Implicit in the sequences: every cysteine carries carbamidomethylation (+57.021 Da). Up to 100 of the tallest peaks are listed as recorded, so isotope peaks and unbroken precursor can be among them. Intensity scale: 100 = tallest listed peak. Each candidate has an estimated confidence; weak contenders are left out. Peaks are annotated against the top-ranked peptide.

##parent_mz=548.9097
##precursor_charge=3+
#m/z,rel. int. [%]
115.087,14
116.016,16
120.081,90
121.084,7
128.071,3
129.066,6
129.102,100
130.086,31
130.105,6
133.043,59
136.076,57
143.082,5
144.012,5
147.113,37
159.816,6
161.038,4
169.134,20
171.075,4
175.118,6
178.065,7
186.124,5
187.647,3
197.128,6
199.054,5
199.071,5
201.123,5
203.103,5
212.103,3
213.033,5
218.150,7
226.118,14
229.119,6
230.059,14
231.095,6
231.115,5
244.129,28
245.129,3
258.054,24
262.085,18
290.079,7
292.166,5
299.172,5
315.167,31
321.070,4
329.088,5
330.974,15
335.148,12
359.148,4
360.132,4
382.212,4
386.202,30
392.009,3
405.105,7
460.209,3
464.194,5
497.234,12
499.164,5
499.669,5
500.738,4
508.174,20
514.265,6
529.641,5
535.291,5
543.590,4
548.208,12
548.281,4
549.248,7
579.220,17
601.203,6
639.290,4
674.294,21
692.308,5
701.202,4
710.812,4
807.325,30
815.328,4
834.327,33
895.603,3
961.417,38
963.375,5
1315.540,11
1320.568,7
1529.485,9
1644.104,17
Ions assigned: 147.113 = y(1), 244.129 = y(2), 315.167 = y(3), 386.202 = y(4), 514.265 = y(5), 674.294 = y(6), 834.327 = y(7), 963.375 = y(8), 292.166 = b(2), 129.102 = y(1)-H2O, 130.086 = y(1)-NH3, 226.118 = y(2)-H2O, 497.234 = y(5)-NH3, 360.132 = int. CQA, 120.081 = imm F, 133.043 = imm C(cam), 136.076 = imm Y, 121.084 = imm F 13C, 130.105 = y(1)-H2O 13C
Interpretation: YKAAFTECCQAAD[-18.0106]K
Reliability: fairly confident
Could also be: -
PTMs: dehydration on D13
Elemental formula: C70H105N19O23S2
Monoisotopic mass: 1643.7072 Da
Mass error: +0.0 ppm
Cleavages seen: 9 of 13
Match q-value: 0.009
Organism: Homo sapiens
Precursor neutral mass: 1643.707 Da

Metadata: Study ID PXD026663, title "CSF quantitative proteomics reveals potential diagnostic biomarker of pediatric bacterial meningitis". Organism(s): Homo sapiens. CSF 50 ul, RapigestSF denaturation, DTT reduction, IAM alkylation, overnight trypsin digestion, desalting; nanoLC (EASY-nLC 1000) Q Exactive Plus, 120 min gradient, DDA HCD. enzyme=trypsin. Where isotope peaks gave a fragment's charge, it was converted to its singly charged m/z.